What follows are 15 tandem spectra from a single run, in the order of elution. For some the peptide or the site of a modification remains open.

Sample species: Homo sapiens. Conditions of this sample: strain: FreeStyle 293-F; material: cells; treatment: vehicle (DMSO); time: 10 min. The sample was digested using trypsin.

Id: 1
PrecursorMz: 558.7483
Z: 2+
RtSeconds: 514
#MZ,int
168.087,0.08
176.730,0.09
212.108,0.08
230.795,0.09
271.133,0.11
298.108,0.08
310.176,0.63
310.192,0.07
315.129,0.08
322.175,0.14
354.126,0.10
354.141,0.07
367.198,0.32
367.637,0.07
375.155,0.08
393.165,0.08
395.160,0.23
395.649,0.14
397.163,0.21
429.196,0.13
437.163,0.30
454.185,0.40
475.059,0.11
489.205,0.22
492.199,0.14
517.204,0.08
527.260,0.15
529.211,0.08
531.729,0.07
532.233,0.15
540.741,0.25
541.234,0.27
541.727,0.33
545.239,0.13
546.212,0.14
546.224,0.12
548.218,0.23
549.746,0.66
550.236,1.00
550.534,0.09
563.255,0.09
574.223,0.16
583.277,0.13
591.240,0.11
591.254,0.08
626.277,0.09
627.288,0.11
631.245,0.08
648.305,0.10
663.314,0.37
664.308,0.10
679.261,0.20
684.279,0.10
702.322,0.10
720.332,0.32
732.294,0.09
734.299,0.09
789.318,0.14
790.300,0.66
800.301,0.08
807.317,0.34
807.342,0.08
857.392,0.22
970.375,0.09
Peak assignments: {"550.236": "precursor-NH3²⁺", "549.746": "precursor-H2O²⁺", "790.300": "b6-NH3", "310.176": "y2", "807.317": "b6", "720.332": "y5", "395.160": "b6-H2O²⁺", "548.218": "int(HH(cam)TD)", "857.392": "y6", "397.163": "b3", "574.223": "b4-NH3", "789.318": "b6-H2O", "395.649": "b6-NH3²⁺", "429.196": "y6²⁺", "591.240": "b4", "702.322": "y5-H2O", "970.375": "b7"}
Best candidate: QMHH(cam)TDYK [35%] / QMH(cam)HTDYK [25%] / QMHHTD(cam)YK [5%] / another sequence or form [35%]
The doubt is over which residue is modified.

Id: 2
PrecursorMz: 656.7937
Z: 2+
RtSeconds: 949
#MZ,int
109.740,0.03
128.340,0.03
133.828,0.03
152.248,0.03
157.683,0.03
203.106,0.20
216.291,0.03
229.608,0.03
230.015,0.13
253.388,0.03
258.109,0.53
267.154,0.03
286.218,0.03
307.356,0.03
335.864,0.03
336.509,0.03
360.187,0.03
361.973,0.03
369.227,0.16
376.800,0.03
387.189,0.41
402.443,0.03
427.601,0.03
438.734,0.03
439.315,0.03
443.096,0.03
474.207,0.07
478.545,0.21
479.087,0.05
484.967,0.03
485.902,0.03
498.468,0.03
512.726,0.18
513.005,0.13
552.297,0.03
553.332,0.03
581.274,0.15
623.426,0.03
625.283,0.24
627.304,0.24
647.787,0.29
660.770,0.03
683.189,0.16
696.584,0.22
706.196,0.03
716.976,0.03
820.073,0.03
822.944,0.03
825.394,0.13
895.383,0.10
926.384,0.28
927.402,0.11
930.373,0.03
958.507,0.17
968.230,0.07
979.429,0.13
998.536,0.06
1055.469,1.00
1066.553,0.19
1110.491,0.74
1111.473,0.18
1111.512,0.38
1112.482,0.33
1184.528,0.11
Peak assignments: nothing assigned
Best candidate: not identified

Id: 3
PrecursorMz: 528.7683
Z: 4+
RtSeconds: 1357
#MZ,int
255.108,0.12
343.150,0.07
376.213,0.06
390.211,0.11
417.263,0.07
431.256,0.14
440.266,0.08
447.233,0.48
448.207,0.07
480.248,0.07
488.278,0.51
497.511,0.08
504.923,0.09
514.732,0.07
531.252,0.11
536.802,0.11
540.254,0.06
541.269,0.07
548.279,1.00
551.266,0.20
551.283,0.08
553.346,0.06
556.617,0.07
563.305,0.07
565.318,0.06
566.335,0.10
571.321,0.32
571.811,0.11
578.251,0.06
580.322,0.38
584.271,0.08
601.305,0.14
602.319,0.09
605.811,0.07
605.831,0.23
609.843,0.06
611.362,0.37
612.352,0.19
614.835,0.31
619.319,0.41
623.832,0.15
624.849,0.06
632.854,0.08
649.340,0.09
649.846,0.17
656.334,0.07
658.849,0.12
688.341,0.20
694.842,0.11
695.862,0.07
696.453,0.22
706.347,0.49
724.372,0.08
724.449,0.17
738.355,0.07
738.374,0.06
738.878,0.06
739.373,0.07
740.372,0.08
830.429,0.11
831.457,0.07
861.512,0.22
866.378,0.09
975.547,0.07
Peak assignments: {"548.279": "y5", "488.278": "b9²⁺", "706.347": "y7", "447.233": "y4", "619.319": "y6", "580.322": "b11²⁺", "611.362": "b5", "571.321": "b11-H2O²⁺", "614.835": "b12-H2O²⁺", "861.512": "b7", "696.453": "a6", "688.341": "y7-H2O", "724.449": "b6", "623.832": "b12²⁺", "431.256": "b7²⁺", "601.305": "y6-H2O", "390.211": "y3", "571.811": "b11-NH3²⁺", "531.252": "y5-NH3", "536.802": "b10²⁺", "694.842": "b13-H2O²⁺", "866.378": "y8", "975.547": "b9", "738.355": "b14-H2O²⁺"}
Best candidate: (cam)-RVLGQLHGGPSSC(cam)SATGTNR [60%] / another sequence or form [40%]

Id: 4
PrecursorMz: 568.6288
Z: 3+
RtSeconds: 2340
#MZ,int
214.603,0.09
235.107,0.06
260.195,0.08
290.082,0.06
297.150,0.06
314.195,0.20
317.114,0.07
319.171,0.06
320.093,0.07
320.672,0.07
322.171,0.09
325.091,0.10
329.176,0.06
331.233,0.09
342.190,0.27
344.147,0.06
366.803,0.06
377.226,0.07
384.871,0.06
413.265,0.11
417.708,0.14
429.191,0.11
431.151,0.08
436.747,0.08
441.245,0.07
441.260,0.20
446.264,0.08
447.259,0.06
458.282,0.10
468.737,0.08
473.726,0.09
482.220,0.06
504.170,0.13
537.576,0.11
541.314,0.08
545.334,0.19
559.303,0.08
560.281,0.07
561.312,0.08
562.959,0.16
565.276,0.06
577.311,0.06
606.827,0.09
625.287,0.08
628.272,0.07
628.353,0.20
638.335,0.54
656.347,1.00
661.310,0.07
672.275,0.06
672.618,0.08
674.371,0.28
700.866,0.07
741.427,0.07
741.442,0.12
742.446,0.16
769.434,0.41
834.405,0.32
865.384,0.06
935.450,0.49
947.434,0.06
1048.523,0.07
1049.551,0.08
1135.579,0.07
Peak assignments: {"656.347": "b5", "638.335": "b5-H2O", "935.450": "y8", "769.434": "b6", "834.405": "y7", "674.371": "y6", "342.190": "b2", "314.195": "a2", "628.353": "a5", "441.260": "b3", "545.334": "y5", "562.959": "precursor-NH3³⁺", "417.708": "y7²⁺", "741.442": "a6", "413.265": "a3", "331.233": "y3", "446.264": "y4", "260.195": "y2", "1048.523": "y9", "1135.579": "y10", "344.147": "int(EVD)", "290.082": "int(C(cam)E)", "329.176": "y6-NH3²⁺"}
Best candidate: (cam)-RQVQSLTC(cam)EVDALK [75%] / another sequence or form [25%]

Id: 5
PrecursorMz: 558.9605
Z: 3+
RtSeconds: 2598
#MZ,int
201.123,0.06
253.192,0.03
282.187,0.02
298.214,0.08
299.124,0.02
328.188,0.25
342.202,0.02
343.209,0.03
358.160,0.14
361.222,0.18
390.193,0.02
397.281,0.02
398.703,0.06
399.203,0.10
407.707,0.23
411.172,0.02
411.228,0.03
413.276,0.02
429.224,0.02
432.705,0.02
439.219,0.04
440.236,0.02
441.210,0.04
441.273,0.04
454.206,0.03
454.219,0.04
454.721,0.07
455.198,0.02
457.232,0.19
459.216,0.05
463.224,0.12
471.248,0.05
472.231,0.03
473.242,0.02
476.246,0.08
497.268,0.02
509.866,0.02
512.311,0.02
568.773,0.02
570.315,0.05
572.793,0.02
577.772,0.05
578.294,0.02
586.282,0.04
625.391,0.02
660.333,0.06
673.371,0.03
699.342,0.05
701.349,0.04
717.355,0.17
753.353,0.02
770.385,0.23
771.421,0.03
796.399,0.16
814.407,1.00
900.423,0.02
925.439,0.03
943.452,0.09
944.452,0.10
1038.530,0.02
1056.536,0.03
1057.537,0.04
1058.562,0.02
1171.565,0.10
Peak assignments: nothing assigned
Best candidate: none found

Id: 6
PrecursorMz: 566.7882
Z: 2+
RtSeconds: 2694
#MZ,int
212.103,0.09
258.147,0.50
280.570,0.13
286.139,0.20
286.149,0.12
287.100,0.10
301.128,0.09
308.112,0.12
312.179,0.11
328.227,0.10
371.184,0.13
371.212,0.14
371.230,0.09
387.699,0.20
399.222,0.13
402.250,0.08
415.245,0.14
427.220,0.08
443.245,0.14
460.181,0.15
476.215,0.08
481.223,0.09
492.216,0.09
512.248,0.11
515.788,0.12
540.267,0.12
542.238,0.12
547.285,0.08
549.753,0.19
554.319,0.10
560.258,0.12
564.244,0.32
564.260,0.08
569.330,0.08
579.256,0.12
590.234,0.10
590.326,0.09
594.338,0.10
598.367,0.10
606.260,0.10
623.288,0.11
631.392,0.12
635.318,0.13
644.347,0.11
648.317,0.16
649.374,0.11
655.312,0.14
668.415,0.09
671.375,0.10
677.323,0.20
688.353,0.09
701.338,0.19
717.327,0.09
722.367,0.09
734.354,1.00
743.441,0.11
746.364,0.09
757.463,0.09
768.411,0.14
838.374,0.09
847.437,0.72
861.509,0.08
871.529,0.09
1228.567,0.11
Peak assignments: {"734.354": "y6", "847.437": "y7", "258.147": "a2", "564.244": "y4", "677.323": "y5", "286.139": "b2", "399.222": "b3", "371.230": "a3", "717.327": "y6-NH3", "569.330": "b5"}
Best candidate: (cam)-DLLGLC(cam)EQK [60%] / another sequence or form [40%]

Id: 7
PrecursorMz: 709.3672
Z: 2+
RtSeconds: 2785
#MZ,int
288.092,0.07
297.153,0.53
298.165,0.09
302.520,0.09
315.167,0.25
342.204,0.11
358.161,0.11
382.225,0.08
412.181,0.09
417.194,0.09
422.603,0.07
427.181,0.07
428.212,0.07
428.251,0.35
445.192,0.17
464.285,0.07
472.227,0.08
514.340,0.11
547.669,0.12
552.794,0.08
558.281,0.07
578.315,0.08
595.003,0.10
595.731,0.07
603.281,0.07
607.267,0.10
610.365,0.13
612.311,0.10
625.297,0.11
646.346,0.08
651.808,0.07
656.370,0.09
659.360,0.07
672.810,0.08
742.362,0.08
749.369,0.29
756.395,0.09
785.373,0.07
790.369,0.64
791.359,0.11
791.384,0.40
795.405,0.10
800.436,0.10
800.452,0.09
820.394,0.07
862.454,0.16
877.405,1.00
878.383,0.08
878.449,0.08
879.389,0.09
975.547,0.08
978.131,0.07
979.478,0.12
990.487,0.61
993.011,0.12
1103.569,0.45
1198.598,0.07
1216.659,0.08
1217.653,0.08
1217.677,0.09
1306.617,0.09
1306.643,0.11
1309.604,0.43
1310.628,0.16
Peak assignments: {"877.405": "y7", "790.369": "y6", "990.487": "y8", "297.153": "b3-H2O", "1103.569": "y9", "428.251": "b4", "315.167": "b3", "610.365": "b6-H2O", "417.194": "y3-NH3", "1217.653": "y10 M+1", "1216.659": "y10"}
Best candidate: (cam)-GSIIISPC(cam)VVC(cam)R [35%] / another sequence or form [65%]

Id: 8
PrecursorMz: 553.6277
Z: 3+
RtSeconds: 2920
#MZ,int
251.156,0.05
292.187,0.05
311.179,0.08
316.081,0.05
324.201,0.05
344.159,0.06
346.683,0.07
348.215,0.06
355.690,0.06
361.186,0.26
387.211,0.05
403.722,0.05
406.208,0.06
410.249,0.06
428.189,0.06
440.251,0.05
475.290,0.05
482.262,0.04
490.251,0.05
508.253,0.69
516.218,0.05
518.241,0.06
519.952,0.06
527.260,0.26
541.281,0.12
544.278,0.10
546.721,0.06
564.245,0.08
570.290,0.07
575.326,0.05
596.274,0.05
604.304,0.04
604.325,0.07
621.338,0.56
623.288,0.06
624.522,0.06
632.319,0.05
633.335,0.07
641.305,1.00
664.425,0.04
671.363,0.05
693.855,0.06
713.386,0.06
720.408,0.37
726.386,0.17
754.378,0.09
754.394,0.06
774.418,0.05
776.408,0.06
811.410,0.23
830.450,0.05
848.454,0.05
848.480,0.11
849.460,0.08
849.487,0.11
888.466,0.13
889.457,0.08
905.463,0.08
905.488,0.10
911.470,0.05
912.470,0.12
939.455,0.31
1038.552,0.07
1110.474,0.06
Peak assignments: {"641.305": "b5", "508.253": "y4", "621.338": "y5", "720.408": "y6", "939.455": "b8", "361.186": "y3", "527.260": "b4", "811.410": "b7", "888.466": "y8-NH3", "905.488": "y8", "754.378": "b6", "311.179": "b2", "1038.552": "b9", "344.159": "y3-NH3", "406.208": "b7²⁺", "623.288": "b5-H2O", "848.454": "y7", "911.470": "a8", "830.450": "y7-H2O", "604.304": "y5-NH3"}
Best candidate: (cam)-RPSENLGQVLFGER [60%] / RPSE(cam)NLGQVLFGER [5%] / another sequence or form [35%]
The doubt is over which residue is modified.

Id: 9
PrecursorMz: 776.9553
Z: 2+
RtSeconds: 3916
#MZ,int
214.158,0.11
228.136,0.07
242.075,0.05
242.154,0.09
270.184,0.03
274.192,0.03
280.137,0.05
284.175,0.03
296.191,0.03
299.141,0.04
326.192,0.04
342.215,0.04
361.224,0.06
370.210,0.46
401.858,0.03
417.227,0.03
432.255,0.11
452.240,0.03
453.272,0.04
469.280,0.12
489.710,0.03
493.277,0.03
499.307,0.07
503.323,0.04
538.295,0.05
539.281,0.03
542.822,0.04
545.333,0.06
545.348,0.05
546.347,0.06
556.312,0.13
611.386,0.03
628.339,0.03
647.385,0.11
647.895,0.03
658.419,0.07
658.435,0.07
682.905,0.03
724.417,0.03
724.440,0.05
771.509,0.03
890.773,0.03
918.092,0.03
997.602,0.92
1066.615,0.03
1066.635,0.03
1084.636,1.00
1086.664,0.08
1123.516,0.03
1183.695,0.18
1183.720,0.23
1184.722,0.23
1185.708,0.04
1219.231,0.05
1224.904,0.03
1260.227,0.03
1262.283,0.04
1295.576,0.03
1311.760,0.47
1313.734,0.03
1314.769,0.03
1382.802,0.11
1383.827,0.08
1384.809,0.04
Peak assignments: {"1084.636": "y10", "997.602": "y9", "1311.760": "y12", "370.210": "b3", "1183.695": "y11", "556.312": "b5", "469.280": "b4", "432.255": "y4", "214.158": "a2", "1382.802": "y13", "647.385": "y12-H2O²⁺", "242.154": "b2", "499.307": "y9²⁺", "658.419": "y6", "228.136": "int(QV)", "361.224": "y3", "538.295": "b5-H2O", "545.348": "y5", "453.272": "int(PELL)", "542.822": "y10²⁺", "342.215": "a3", "274.192": "y2", "1066.635": "y10-H2O", "682.905": "y13-H2O²⁺", "771.509": "y7", "539.281": "b5-NH3"}
Best candidate: (cam)-LAQVSPELLLASVR [85%] / another sequence or form [15%]
Matched intensity: 70%
Source protein: Exportin-T (XPOT, O43592)
Position in protein: 415-428

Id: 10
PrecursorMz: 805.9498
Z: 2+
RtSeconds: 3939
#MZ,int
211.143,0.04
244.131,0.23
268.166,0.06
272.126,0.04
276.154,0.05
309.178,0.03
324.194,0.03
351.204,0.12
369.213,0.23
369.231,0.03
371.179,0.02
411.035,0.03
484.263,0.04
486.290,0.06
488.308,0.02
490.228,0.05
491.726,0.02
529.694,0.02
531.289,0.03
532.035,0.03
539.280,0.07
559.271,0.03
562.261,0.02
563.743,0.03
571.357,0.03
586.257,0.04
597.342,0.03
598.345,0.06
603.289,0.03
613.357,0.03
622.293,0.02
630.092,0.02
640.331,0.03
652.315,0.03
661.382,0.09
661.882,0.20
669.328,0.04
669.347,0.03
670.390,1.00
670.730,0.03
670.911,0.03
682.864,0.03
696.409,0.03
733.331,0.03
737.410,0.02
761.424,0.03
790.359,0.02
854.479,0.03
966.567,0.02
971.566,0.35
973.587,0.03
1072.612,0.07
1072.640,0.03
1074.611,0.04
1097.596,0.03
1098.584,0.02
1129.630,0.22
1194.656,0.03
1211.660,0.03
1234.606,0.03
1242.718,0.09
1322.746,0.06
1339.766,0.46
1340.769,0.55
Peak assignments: {"670.390": "y12²⁺", "1340.769": "y12 M+1", "1339.766": "y12", "971.566": "y8", "369.213": "int(PLGT)", "244.131": "a2", "1129.630": "y10", "661.882": "y12-NH3²⁺", "1242.718": "y11", "661.382": "y12-H2O²⁺", "1072.612": "y9", "539.280": "b5", "486.290": "y8²⁺", "268.166": "int(PLG)", "1322.746": "y12-NH3", "276.154": "y2", "484.263": "int(PLC(cam)I)", "272.126": "b2", "211.143": "int(PL)", "613.357": "y11-NH3²⁺", "640.331": "b6", "597.342": "int(PLC(cam)II)", "696.409": "int(PLC(cam)IIV)", "761.424": "y6", "488.308": "y4"}
Best candidate: (cam)-DVPLGTPLC(cam)IIVEK [70%] / another sequence or form [30%]

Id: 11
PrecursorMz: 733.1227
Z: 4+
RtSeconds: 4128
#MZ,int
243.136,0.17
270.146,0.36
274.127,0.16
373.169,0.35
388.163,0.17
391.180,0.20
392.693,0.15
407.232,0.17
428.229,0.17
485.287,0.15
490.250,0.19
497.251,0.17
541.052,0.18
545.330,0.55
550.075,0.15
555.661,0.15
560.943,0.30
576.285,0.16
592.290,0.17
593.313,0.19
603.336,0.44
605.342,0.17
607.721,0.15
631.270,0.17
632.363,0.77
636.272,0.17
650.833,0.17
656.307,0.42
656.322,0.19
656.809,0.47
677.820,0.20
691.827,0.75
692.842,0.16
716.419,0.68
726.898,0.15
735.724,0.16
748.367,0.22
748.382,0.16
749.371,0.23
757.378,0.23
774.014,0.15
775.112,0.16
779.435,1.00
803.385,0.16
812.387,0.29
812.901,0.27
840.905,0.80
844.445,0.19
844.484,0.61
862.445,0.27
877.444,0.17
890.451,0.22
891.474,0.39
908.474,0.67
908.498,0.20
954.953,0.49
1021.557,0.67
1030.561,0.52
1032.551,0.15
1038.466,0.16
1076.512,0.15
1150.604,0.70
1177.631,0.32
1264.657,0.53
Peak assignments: {"779.435": "y7", "840.905": "b15²⁺", "632.363": "y6", "691.827": "b12²⁺", "1150.604": "y10", "1021.557": "y9", "908.474": "y8", "545.330": "y5", "954.953": "b17²⁺", "656.809": "b11²⁺ M+1", "656.307": "b11²⁺", "270.146": "b3-H2O", "560.943": "b15³⁺", "812.387": "b14²⁺", "748.367": "b13²⁺", "890.451": "b16²⁺", "388.163": "int(SHY)", "243.136": "int(EL)", "803.385": "b14-H2O²⁺"}
Best candidate: SISHYH(cam)ETLGEALQGVELEFSGLDIK [15%] / SISH(cam)YHETLGEALQGVELEFSGLDIK [15%] / another sequence or form [70%]
The doubt is over which residue is modified.

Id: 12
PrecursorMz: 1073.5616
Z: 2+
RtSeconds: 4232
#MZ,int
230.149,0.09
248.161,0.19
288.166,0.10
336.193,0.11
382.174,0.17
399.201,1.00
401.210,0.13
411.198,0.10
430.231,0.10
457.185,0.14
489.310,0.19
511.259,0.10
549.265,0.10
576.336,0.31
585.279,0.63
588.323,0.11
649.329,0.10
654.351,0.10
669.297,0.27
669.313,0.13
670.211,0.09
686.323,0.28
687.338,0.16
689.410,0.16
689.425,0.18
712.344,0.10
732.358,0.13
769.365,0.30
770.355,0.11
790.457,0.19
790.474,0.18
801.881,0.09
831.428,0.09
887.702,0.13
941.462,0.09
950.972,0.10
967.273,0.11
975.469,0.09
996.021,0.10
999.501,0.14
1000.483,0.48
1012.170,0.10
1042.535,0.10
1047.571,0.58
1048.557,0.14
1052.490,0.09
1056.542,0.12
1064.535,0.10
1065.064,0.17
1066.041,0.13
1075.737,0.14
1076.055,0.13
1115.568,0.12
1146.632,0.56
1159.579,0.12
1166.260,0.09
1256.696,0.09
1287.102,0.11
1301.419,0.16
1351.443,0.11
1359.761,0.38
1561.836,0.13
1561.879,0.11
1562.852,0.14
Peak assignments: {"399.201": "b3", "585.279": "b4", "1047.571": "y9", "1146.632": "y10", "1000.483": "b8", "1359.761": "y12", "576.336": "y5", "769.365": "b6-H2O", "686.323": "b5", "669.297": "b5-NH3", "248.161": "y2", "489.310": "y4", "790.474": "y7", "689.425": "y6", "1065.064": "precursor-NH3²⁺", "382.174": "b3-NH3", "1562.852": "y14 M+1", "1561.836": "y14", "770.355": "b6-NH3", "1064.535": "precursor-H2O²⁺", "430.231": "int(QTLS)", "230.149": "y2-H2O"}
Best candidate: (cam)-VNQWTTNVVEQTLSQLTK [75%] / another sequence or form [25%]

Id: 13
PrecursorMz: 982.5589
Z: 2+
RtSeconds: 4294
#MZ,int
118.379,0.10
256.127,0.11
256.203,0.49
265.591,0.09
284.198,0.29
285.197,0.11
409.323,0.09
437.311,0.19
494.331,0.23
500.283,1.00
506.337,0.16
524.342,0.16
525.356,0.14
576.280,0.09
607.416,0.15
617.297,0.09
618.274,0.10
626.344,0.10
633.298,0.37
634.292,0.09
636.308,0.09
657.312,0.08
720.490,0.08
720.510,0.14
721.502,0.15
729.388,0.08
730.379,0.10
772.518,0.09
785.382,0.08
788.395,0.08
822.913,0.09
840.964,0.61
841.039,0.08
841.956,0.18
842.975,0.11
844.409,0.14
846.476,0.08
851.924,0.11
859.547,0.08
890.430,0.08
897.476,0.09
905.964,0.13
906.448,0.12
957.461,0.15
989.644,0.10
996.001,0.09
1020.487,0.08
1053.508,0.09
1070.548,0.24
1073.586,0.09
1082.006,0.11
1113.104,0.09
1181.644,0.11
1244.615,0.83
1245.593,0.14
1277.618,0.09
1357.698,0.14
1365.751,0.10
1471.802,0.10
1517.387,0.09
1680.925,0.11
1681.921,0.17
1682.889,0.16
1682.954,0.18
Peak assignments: {"500.283": "y4", "1244.615": "y11", "840.964": "y15²⁺", "256.203": "a2", "284.198": "b2", "1070.548": "y9", "494.331": "b4", "437.311": "int(IPLL)", "1681.921": "y15 M+1", "524.342": "int(PLLLS)", "607.416": "b5", "957.461": "y8", "1357.698": "y12", "720.510": "b6", "1680.925": "y15", "989.644": "b9-H2O", "1365.751": "b12", "1053.508": "y9-NH3"}
Best candidate: (cam)-LIPLLLSSLNDEVPEVR [65%] / another sequence or form [35%]

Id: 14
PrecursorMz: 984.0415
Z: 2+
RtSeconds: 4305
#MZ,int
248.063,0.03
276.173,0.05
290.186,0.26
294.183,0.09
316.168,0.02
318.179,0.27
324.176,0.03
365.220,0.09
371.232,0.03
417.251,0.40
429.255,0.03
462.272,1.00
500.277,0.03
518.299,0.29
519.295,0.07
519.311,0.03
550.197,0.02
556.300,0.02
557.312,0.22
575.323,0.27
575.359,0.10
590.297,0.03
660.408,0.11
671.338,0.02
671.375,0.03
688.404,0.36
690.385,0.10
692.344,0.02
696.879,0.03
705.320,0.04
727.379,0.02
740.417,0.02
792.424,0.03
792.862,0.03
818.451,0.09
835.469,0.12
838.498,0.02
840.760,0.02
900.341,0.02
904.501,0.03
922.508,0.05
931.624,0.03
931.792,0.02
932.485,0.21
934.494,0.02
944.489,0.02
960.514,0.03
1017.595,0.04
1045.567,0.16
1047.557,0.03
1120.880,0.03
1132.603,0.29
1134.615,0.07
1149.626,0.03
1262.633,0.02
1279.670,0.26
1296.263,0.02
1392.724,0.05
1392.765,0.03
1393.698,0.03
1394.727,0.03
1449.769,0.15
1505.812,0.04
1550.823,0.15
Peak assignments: {"462.272": "y4", "417.251": "b3", "688.404": "b6", "518.299": "b4", "1132.603": "y10", "318.179": "b2", "575.323": "b5", "1279.670": "y11", "290.186": "a2", "557.312": "b5-H2O", "932.485": "y8", "1045.567": "y9", "1550.823": "y14", "1449.769": "y13", "835.469": "b7", "660.408": "a6", "575.359": "y5", "690.385": "y6", "818.451": "y7", "365.220": "y3", "294.183": "y2", "1392.724": "b12", "922.508": "b8", "276.173": "y2-H2O", "1017.595": "b9-H2O", "1505.812": "b13", "371.232": "int(VTGL)", "904.501": "b8-H2O", "1392.765": "y12", "1149.626": "b10", "696.879": "y12²⁺", "1262.633": "y11-NH3", "316.168": "int(PAF)"}
Best candidate: (cam)-LFVTGLFSLNQDIPAFK [75%] / another sequence or form [25%]

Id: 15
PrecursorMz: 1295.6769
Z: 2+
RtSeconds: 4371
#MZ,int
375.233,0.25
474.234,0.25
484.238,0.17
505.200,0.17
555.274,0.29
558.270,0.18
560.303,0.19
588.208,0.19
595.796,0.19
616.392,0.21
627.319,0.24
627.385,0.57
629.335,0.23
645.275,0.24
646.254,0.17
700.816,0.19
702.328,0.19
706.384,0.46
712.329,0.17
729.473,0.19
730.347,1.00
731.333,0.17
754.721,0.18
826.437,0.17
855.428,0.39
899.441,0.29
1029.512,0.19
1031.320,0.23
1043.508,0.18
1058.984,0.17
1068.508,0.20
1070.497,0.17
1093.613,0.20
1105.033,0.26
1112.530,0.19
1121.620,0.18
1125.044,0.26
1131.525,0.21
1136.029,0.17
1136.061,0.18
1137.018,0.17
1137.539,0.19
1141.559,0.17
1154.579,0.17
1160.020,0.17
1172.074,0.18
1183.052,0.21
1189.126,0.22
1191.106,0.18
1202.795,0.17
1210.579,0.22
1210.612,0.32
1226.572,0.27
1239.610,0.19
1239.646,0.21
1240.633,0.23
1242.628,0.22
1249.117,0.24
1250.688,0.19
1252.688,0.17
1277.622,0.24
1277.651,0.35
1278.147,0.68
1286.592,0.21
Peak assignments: {"555.274": "b5", "375.233": "y3", "1210.579": "b11-NH3", "729.473": "y6", "1250.688": "y10", "1121.620": "y9", "484.238": "b4", "826.437": "b8"}
Best candidate: (cam)-SPEIAASLWQSLEYTQILQTVR [40%] / another sequence or form [60%]